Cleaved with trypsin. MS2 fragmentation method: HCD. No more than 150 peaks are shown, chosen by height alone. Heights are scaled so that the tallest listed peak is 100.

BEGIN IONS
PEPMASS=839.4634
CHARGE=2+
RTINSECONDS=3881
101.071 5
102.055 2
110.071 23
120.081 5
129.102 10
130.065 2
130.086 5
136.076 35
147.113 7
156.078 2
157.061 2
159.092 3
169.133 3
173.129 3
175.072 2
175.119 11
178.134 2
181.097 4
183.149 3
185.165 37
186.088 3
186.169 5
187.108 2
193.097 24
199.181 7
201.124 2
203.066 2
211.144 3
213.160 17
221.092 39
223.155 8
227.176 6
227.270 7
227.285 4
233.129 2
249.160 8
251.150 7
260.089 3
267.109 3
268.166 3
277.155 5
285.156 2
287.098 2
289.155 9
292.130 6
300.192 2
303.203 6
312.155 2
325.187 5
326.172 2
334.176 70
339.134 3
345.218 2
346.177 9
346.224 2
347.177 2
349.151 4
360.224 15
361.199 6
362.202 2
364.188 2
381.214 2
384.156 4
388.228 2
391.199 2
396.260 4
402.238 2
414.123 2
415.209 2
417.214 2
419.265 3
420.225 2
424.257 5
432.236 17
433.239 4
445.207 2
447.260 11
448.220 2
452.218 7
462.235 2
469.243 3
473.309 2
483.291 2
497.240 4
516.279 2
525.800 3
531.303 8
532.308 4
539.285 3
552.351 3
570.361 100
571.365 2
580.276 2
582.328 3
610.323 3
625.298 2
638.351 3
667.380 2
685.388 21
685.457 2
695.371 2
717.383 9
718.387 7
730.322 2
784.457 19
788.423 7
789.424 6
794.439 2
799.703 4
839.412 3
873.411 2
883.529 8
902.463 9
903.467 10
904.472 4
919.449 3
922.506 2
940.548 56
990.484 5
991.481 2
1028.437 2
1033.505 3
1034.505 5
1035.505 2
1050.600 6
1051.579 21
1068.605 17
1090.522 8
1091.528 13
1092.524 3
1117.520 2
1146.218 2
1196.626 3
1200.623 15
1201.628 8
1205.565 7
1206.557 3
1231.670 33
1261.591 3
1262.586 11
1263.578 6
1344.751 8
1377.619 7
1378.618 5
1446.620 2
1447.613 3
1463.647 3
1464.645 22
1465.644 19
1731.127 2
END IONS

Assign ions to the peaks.
mz,ion
570.361,y6
334.176,b3
940.548,y10
221.092,b2
136.076,Imm-Y
1231.670,y12
193.097,a2
1051.579,y11-NH3
685.388,y7
784.457,y8
1068.605,y11
360.224,y4
447.260,b4
129.102,y1-H2O
249.160,int YL-CO
1344.751,y13
883.529,y9
147.113,y1
199.181,int LL-CO
292.130,int YQ
1050.600,y11-H2O
227.176,int LL
303.203,y3
101.071,Imm-Q
130.086,y1-NH3
277.155,int YL
325.187,int PLGG
424.257,int PLGGV
349.151,int YQG
525.800,y11-H2O^2
419.265,a4
582.328,a5
183.149,int PL-CO
610.323,b5
211.144,int PL
186.088,int QG
268.166,int PLG
473.309,y5
571.365,y6 iso1
448.220,int YQGV
326.172,int DPL
285.156,int QGV
667.380,y7-H2O
462.235,int LYQG
312.155,int VDP

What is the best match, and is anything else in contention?
GYLLYQGVVDPLGGVK
Confidence: confident

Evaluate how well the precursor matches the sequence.
Theoretical m/z = 839.4642, thus error = -0.9 ppm.

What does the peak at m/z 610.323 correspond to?
Peak at m/z 610.323, assigned b5: the first 5 residues (GYLLY), charge 1+.

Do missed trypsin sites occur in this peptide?
Zero missed sites.